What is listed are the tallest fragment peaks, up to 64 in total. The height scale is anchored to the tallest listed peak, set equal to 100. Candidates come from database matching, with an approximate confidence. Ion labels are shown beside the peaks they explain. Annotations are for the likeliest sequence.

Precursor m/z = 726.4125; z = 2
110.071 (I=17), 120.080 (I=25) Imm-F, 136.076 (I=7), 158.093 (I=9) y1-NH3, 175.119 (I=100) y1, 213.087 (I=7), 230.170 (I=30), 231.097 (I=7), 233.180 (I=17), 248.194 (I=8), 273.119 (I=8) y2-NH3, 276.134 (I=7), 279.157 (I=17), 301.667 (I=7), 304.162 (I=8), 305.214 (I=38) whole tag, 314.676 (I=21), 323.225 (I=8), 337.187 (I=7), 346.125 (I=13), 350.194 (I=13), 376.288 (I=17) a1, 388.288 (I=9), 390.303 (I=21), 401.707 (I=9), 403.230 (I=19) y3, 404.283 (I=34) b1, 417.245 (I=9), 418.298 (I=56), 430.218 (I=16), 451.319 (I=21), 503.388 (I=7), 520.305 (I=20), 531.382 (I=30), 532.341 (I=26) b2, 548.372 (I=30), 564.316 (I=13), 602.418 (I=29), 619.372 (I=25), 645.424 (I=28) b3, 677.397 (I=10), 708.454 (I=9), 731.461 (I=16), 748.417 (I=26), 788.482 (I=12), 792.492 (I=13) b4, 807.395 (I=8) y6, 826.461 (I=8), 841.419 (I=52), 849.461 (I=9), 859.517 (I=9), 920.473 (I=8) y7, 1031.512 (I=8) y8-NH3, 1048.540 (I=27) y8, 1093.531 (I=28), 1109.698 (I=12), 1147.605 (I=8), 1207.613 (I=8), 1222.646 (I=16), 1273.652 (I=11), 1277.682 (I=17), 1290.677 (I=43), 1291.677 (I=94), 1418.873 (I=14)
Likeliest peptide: (tmtpro)-VQIFQELDR
Confidence: 0.99
Modified residues: a TMTpro tag on the N-terminus
Calculated monoisotopic mass: 1450.8105 Da
Error: -0.0 ppm
Intensity explained: 29%
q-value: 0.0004
Protein: Kinesin-like protein KIF16B (Kif16b, B1AVY7)
Residues: 723-731
Protein's organism: Mus musculus
Observed mass: 1450.810 Da

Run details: Species of origin: Mus musculus. Conditions of this sample: strain: C57BL/6J; genotype: wild type; mixed in run: ages 6, 15, 24 and 30 months. Digestion was done with trypsin. Instrument | Orbitrap Fusion Lumos.